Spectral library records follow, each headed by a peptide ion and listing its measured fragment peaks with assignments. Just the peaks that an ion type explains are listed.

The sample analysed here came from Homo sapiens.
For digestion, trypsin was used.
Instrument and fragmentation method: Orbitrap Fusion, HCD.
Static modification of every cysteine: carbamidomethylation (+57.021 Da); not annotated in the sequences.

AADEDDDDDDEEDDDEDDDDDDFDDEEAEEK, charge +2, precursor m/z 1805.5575
115.086(13) (a2);
129.102(38) (y1-H2O);
130.086(20) (y1-NH3);
143.082(15) (b2);
147.113(30) (y1);
201.087(17) (internal EA);
217.082(28) (internal DE-CO);
231.061(39) (internal DD);
241.082(15) (internal EE-H2O);
245.077(76) (internal DE);
258.109(41) (b3);
258.145(62) (y2-H2O);
259.092(21) (internal EE);
276.155(43) (y2);
330.130(22) (internal EEA);
342.093(37) (internal DED-H2O);
346.088(38) (internal DDD);
360.104(59) (internal DED);
374.119(18) (internal DEE);
387.151(18) (b4);
387.188(59) (y3-H2O);
405.198(33) (y3);
431.140(15) (internal ADED);
461.117(42) (internal DDDD);
475.131(46) (internal DEDD);
476.235(100) (y4);
484.169(13) (b5-H2O);
489.148(23) (internal DDEE);
502.179(18) (b5);
587.269(18) (y5-H2O);
599.198(15) (b6-H2O);
605.278(57) (y5);
617.203(16) (b6);
716.309(29) (y6-H2O);
732.235(13) (b7);
734.321(57) (y6);
849.347(58) (y7);
964.374(61) (y8);
1111.440(42) (y9);
1226.473(20) (y10)
Reliability: very strong, 99%

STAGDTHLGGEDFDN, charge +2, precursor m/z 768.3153
110.071(22) (imm. H);
120.081(94) (imm. F);
133.061(100) (y1);
161.092(56) (a2);
171.077(94) (b2-H2O);
189.087(46) (b2);
230.077(25) (y2-H2O);
231.061(55) (y2-NH3);
235.108(38) (internal DF-CO);
239.114(14) (internal TH);
242.114(39) (b3-H2O);
248.088(58) (y2);
251.150(12) (internal HL);
263.103(30) (internal DF);
352.198(14) (internal THL);
378.129(14) (y3-NH3);
411.162(20) (internal GDTH);
642.285(31) (a7);
670.280(44) (b7);
755.368(19) (a8);
765.353(11) (b8-H2O);
783.364(40) (b8);
840.385(15) (b9);
897.407(11) (b10);
1026.451(17) (b11);
1087.434(12) (y10-NH3);
1104.460(8) (y10);
1123.466(11) (b12-H2O);
1141.476(56) (b12);
1288.543(8) (b13);
1330.523(9) (y13-NH3);
1347.548(8) (y13);
1403.571(10) (b14)
Reliability: very strong, 99%